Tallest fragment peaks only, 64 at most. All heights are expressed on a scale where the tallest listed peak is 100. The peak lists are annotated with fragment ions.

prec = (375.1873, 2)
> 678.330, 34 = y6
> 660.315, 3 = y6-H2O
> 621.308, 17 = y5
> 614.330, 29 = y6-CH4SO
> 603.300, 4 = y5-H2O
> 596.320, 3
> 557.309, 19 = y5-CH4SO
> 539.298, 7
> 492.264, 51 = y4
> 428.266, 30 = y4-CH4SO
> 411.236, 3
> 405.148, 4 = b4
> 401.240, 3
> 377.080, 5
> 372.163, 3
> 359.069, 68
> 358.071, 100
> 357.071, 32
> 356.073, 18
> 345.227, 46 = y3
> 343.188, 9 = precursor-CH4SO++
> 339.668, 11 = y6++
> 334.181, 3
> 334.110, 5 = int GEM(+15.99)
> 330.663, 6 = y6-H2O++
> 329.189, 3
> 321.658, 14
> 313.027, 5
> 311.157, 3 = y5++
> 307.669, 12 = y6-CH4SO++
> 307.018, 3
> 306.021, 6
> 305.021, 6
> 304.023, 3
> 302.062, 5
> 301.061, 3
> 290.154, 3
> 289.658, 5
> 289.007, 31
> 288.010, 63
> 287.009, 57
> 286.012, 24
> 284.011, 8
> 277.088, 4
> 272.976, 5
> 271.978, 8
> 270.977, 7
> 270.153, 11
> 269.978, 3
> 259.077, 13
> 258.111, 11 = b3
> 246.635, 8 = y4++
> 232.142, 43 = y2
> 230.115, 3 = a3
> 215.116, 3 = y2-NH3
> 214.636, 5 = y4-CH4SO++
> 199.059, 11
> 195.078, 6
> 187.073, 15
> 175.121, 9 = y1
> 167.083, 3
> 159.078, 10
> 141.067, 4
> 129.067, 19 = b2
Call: AGEM(+15.99)LGR (99%)
Elemental formula: C29H52N10O11S
Theoretical neutral mass: 748.3538 Da
From protein: N-acetyl-D-glucosamine kinase (NAGK, Q9UJ70)
Protein's organism: Homo sapiens
Measured neutral mass: 748.360 Da
Order taken from the database: none

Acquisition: The sample is from Homo sapiens. Proteolytic enzyme: trypsin. Which fragmentation method? HCD.